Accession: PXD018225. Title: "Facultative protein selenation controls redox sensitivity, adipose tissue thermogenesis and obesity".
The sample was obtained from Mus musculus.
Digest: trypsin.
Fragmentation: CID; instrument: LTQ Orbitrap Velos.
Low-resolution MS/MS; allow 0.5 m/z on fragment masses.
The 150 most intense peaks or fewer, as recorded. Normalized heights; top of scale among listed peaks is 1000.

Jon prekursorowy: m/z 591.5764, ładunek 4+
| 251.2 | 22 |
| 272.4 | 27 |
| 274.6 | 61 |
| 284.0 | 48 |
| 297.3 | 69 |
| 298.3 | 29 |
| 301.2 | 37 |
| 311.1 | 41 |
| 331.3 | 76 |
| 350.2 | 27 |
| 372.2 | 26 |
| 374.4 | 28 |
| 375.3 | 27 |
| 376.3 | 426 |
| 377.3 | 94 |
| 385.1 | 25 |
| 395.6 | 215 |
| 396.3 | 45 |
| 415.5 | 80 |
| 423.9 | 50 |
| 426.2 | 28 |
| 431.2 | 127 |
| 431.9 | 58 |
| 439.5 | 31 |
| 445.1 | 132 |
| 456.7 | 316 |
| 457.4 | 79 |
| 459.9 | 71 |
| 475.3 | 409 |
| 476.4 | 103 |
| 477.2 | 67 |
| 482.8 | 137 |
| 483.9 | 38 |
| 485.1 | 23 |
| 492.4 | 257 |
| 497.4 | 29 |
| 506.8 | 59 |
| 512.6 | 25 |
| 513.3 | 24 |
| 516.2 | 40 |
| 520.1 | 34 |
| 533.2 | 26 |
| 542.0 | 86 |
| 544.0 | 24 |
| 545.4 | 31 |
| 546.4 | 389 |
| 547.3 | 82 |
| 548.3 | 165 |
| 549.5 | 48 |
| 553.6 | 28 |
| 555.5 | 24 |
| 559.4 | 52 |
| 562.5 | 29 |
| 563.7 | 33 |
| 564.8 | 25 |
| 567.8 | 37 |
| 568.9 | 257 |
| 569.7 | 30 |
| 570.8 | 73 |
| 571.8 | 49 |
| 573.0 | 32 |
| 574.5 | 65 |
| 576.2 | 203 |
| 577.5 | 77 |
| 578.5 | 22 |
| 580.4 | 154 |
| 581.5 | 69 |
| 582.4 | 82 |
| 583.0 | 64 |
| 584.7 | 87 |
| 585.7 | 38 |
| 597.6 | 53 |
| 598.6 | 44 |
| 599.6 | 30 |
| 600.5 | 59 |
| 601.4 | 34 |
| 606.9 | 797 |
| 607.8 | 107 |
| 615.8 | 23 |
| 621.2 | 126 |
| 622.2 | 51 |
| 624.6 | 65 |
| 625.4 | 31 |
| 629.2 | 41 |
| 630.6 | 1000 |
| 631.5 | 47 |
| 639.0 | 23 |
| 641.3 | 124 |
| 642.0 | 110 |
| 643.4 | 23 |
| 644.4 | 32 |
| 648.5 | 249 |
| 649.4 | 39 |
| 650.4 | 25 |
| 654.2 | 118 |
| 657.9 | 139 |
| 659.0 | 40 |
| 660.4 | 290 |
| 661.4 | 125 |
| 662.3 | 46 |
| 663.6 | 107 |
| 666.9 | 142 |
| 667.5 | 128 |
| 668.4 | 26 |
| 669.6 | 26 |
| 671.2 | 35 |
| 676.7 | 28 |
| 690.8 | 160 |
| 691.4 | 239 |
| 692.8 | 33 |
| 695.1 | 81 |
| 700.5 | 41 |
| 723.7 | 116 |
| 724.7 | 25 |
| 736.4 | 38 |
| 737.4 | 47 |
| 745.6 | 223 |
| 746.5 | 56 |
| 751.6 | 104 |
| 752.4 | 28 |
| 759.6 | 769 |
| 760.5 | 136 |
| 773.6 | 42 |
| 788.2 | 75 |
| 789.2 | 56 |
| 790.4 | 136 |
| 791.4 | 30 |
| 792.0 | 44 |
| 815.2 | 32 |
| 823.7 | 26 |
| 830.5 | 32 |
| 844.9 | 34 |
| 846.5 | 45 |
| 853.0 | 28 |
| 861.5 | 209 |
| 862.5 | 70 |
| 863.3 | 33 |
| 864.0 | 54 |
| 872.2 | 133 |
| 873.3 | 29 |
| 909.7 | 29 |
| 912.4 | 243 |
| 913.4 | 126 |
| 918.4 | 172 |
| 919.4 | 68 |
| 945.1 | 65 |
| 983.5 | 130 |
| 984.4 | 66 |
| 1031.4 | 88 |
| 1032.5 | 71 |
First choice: (tmt)-C(nem)YPAELHLVHWNAVK(tmt), very high, 99%
Modifications: a TMT 6/10/11-plex tag on the N-terminus, N-ethylmaleimide on C1 and a TMT 6/10/11-plex tag on K15 | Elemental formula: C105[13C]8H169N25[15N]2O26S | Bond coverage: 10 of 14 | Protein: Carbonic anhydrase 5B, mitochondrial (Ca5b, Q9QZA0) | Taxon: Mus musculus | Residues the ladder does not order: C1-Y2, P3-E5, H7-L8
Peak identities: 376.3 y1, 475.3 y2, 546.4 y3, 660.4 y4, 846.5 y5, 983.5 y6, 492.4 y6^2+, 542.0 y7^2+, 666.9 y9^2+, 723.7 y10^2+, 872.2 y13^2+, 621.2 b2, 918.4 b5, 1031.4 b6, 641.3 b8^2+, 690.8 b9^2+, 759.6 b10^2+, 606.9 b12^3+, 630.6 b13^3+, 377.3 y1 isotope, 476.4 y2 isotope, 547.3 y3 isotope, 622.2 b2 isotope, 661.4 y4 isotope, 919.4 b5 isotope, 984.4 y6 isotope, 1032.5 b6 isotope